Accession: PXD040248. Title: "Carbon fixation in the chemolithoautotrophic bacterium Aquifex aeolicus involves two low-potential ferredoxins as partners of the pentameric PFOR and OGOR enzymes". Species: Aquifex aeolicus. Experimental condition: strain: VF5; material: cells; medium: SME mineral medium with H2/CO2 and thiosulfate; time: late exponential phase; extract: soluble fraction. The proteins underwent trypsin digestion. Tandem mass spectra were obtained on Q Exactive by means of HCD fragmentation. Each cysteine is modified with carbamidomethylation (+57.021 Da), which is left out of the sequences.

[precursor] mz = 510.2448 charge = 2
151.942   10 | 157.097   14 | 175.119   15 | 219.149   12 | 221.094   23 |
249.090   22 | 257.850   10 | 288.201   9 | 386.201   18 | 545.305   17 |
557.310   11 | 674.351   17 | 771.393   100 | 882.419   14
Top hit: M[+15.9949]TPEEQLR - 99%
Formula: C41H70N12O16S
Monoisotopic mass: 1018.4753 Da
Share of listed intensity explained: 76%
Bond coverage: 5 of 7
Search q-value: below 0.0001
Protein match: Tyrosine--tRNA ligase (tyrS, O67632)
Measured neutral mass: 1018.475 Da
Order not fixed by the main ion series: M1-T2, E5-Q6
Fragment annotation: 175.12 = y1; 288.20 = y2; 545.31 = y4; 674.35 = y5; 771.39 = y6; 386.20 = y6++; 249.09 = b2; 221.09 = a2